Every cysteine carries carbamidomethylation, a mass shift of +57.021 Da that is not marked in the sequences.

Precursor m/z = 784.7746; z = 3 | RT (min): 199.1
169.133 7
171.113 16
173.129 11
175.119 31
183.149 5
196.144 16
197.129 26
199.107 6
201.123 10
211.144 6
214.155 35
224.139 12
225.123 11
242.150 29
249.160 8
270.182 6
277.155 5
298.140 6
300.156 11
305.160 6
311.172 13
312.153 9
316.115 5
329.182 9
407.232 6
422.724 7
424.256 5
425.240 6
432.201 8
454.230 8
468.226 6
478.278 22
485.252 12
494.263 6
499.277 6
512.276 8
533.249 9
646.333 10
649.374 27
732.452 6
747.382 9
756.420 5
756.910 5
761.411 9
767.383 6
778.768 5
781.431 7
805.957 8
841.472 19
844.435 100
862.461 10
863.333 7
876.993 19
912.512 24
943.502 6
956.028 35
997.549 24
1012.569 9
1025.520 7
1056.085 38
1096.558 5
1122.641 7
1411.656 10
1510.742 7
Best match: QLSLSAAAVVDSAPRPLQPYLR - 0.90
Modified residues: none | Elemental formula: C105H174N30O31 | Share of listed intensity explained: 52%
Assigned peaks: 175.119 [y_1]; 649.374 [y_11 2+]; 756.420 [y_13 2+]; 805.957 [y_14 2+]; 876.993 [y_16 2+]; 912.512 [y_17 2+]; 956.028 [y_18 2+]; 1012.569 [y_19 2+]; 1056.085 [y_20 2+]; 242.150 [b_2]; 329.182 [b_3]; 841.472 [b_9]; 1122.641 [y_9-NH3]; 224.139 [b_2-H2O]; 225.123 [b_2-NH3]; 311.172 [b_3-H2O]; 312.153 [b_3-NH3]; 424.256 [b_4-H2O]; 425.240 [b_4-NH3]; 512.276 [b_5-NH3]; 214.155 [a_2]; 778.768 [p-H2O 3+]; 171.113 [internal AV]; 173.129 [internal LS-CO]; 183.149 [internal PL-CO]; 201.123 [internal LS]; 211.144 [internal PL]; 249.160 [internal YL-CO]; 270.182 [internal AVV]; 277.155 [internal YL]

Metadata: This sample is of Homo sapiens origin. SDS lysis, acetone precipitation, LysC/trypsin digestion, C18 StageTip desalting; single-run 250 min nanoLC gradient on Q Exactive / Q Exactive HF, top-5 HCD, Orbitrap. Experimental condition: material: cell line; strain: JHOS4. Digested with trypsin. Tandem mass spectra were obtained by HCD.